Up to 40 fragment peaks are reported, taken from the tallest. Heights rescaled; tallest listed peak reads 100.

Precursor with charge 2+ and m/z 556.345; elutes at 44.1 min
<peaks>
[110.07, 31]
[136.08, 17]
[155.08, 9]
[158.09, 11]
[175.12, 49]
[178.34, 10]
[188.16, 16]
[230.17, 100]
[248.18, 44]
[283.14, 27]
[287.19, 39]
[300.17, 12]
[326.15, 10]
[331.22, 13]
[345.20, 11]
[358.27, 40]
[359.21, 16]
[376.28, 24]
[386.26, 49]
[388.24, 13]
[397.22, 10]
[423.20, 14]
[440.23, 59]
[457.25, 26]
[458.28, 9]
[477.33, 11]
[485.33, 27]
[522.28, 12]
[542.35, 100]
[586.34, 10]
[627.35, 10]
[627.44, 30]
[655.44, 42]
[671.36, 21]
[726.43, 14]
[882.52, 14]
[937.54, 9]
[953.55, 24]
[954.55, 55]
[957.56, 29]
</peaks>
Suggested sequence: (tmt)-GVVGLPGQR (prob. 99%)
Modifications: a TMT 6/10/11-plex tag on the N-terminus
Calculated monoisotopic mass: 1110.6712 Da
Share of listed intensity explained: 59%
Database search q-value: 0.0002
Source protein: Collagen alpha-1(I) chain (COL1A1, P02452)
Residues: 959-967
Taxon: Homo sapiens
Measured neutral mass: 1110.675 Da
Interpreted peaks: [(155.08, "internal PG"), (158.09, "y1-NH3"), (175.12, "y1"), (230.17, "whole tag"), (283.14, "internal PGQ"), (287.19, "b1"), (358.27, "a2"), (386.26, "b2"), (440.23, "y4-NH3"), (457.25, "y4"), (485.33, "b3"), (542.35, "b4"), (627.35, "y6"), (627.44, "a5"), (655.44, "b5"), (726.43, "y7")]

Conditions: The sample was obtained from Homo sapiens. Experimental condition: material: lower extremity artery. The peptides result from digestion with trypsin. Instrument used: TripleTOF 5600. Fragmentation used: HCD.